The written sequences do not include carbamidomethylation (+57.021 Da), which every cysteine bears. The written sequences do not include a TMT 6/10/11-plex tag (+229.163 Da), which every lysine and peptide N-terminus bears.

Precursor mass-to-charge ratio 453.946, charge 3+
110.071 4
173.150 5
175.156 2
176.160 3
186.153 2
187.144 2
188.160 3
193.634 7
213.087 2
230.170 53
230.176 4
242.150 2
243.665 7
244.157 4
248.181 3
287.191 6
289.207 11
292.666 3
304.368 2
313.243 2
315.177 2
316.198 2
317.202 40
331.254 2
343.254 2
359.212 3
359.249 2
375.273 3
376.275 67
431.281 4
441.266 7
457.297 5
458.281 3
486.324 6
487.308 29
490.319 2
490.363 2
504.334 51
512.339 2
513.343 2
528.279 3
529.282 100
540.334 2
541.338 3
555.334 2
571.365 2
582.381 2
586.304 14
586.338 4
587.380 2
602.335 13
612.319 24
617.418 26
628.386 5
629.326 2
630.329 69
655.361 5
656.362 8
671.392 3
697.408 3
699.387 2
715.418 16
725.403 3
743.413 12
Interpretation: SPDTILQK (0.99)
PTMs: only the fixed ones | Calculated mass: 1358.8175 Da | Explained intensity: 77% | Backbone bonds with an ion: 7 of 7 | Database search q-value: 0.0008 | Protein: Eukaryotic translation initiation factor 2 subunit 2 (EIF2S2, P20042) | Taxon: Homo sapiens
Annotated peaks:
110.071 4 unknown
173.150 5 unknown
175.156 2 unknown
176.160 3 unknown
186.153 2 unknown
187.144 2 unknown
188.160 3 unknown
193.634 7 unknown
213.087 2 internal PD
230.170 53 tag ion
230.176 4 unknown
242.150 2 internal LQ
243.665 7 unknown
244.157 4 y2-NH3++
248.181 3 unknown
287.191 6 unknown
289.207 11 a1+
292.666 3 unknown
304.368 2 unknown
313.243 2 unknown
315.177 2 unknown
316.198 2 y6+++
317.202 40 b1+
331.254 2 unknown
343.254 2 unknown
359.212 3 unknown
359.249 2 y1-NH3+
375.273 3 unknown
376.275 67 y1+
431.281 4 unknown
441.266 7 unknown
457.297 5 unknown
458.281 3 unknown
486.324 6 y2-H2O+
487.308 29 y2-NH3+
490.319 2 unknown
490.363 2 unknown
504.334 51 y2+
512.339 2 unknown
513.343 2 unknown
528.279 3 unknown
529.282 100 b3+
540.334 2 unknown
541.338 3 unknown
555.334 2 unknown
571.365 2 unknown
582.381 2 unknown
586.304 14 unknown
586.338 4 unknown
587.380 2 unknown
602.335 13 a4+
612.319 24 b4-H2O+
617.418 26 y3+
628.386 5 unknown
629.326 2 unknown
630.329 69 b4+
655.361 5 unknown
656.362 8 unknown
671.392 3 unknown
697.408 3 unknown
699.387 2 unknown
715.418 16 a5+
725.403 3 b5-H2O+
743.413 12 b5+

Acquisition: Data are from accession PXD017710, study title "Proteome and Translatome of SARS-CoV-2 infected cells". Material from Homo sapiens was analysed. Conditions of this sample: run type: fraction series; material: cells; fraction: 5. Proteolysis was carried out with trypsin. Peptides were fragmented with HCD and the spectra were recorded on Q Exactive HF.